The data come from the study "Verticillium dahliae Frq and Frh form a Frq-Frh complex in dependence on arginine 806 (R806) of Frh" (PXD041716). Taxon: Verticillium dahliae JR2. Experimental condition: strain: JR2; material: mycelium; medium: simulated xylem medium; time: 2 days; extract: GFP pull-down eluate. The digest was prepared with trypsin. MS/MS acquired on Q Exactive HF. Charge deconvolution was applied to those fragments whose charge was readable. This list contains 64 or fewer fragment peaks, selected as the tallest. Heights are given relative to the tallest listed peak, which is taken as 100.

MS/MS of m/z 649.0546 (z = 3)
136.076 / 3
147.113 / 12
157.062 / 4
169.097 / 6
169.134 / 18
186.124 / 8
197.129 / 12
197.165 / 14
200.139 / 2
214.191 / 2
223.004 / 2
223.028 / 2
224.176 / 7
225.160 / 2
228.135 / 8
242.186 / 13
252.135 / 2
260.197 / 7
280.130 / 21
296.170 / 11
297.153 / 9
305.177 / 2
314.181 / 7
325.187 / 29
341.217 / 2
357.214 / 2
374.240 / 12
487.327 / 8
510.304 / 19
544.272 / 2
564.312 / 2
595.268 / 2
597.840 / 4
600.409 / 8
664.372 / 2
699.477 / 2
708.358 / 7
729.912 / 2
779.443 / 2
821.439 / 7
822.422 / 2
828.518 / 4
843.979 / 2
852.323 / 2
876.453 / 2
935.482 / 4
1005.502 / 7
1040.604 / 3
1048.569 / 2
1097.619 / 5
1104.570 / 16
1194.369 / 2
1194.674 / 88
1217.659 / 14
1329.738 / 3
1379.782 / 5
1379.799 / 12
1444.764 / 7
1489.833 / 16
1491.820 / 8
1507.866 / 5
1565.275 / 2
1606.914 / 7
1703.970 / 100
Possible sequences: {"KIPVQK(cam)PGPDEVLINIK": "moderate, 80%", "(cam)-KIPVQKPGPDEVLINIK": "very weak, 5%"}
Species: Verticillium dahliae | Observed mass: 1944.142 Da
Labelled peaks, taking the likeliest candidate:
- y(1), 147.11
- int. PV-28, 169.13
- int. PV, 197.13
- int. VQ-28, 200.14
- a(2), 214.19
- b(2)-18, 224.18
- b(2)-17, 225.16
- int. VQ, 228.14
- b(2), 242.19
- int. PGP, 252.14
- y(2), 260.20
- int. QK(cam), 314.18
- int. PVQ, 325.19
- int. LIN, 341.22
- y(3)-17, 357.21
- y(3), 374.24
- y(4), 487.33
- int. PVQK(cam), 510.30
- y(11)(2+), 597.84
- y(5), 600.41
- b(12)-18(2+), 664.37
- y(6), 699.48
- b(13)(2+), 729.91
- y(7), 828.52
- y(15)-17(2+), 843.98
- y(9), 1040.60
- y(10), 1097.62
- y(11), 1194.67
- y(12), 1379.78
- y(13)-18, 1489.83
- y(13), 1507.87
- y(14), 1606.91
- y(15), 1703.97